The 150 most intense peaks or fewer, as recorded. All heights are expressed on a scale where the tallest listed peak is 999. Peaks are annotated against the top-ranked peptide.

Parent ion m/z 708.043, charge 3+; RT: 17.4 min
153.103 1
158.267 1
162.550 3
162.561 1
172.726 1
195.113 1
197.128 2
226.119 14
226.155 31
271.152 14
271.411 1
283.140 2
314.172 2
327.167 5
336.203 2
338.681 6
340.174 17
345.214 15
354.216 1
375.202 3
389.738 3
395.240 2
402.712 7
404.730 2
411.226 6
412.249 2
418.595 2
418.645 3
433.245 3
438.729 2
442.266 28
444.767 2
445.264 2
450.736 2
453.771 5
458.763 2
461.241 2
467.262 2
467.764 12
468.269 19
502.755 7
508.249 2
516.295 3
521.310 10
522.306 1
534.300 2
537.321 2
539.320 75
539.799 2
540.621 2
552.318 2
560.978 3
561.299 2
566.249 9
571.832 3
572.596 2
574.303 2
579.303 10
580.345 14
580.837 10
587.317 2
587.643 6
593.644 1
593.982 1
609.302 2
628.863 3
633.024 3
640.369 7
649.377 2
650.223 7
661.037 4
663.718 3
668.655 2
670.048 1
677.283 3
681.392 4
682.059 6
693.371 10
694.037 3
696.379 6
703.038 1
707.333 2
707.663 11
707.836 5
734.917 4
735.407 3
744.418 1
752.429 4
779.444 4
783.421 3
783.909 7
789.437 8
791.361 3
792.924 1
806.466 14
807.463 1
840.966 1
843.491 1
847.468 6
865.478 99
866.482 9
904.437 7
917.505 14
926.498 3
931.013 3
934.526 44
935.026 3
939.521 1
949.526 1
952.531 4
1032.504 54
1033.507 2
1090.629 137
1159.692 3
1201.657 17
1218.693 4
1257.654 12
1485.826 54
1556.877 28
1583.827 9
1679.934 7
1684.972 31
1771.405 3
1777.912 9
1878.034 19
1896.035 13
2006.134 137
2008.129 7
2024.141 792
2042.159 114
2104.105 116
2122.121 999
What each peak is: y3 +PTK 345.214, y4 +P 442.266, y5 +P 539.320, y6 +T 640.369, y8 +PQ 865.478, y8^2 433.245, y10 +PK 1090.629, y11 +Q 1218.693, y14 +PQI 1556.877, y15 +K 1684.972, y16^2 +S(+79.97) 926.498, b2 +RN 271.152, b4 +S(+79.97)K 566.249, b6 +PQ 791.361, b7 +I 904.437, b8 +Q 1032.504, b10 +PK 1257.654, b15 1777.912, y5-18 521.310, y8-18 847.468, y11-17 1201.657, b3-98 340.174, b4-98 468.269, b7-98 806.466, b8-98 934.526, b8-98^2 467.764, b9-98^2 516.295, b10-98^2 580.345, b11-98^2 628.863, b13-98 1485.826, b15-98 1679.934, b17-98 1878.034, b17-98^2 939.521, prec 2122.121, internal PQT 327.167, internal KPQ 354.216, internal PQIQ 467.262, internal PKPQT 552.318, b7-98 isotope 807.463, y8 isotope 866.482, b8 isotope 1033.507
Best match: RNS(+79.97)KPQIQPKPQTPPPTK
Estimated probability: 0.99
Theoretical neutral mass: 2121.1096 Da | Protein match: Synapsin-1 (LOC113054931, A0A6P6KYS6) | Residues the ladder does not order: R1-N2, P5-Q6, P9-K10, P11-Q12, P16-K18

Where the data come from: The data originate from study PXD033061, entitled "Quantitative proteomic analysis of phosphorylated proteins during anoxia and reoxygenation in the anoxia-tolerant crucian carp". The specimen is from Carassius carassius. Sample details: material: brain; extract: phosphopeptides (TiO2 enrichment). Protease: trypsin. Note that the instrument was Q Exactive.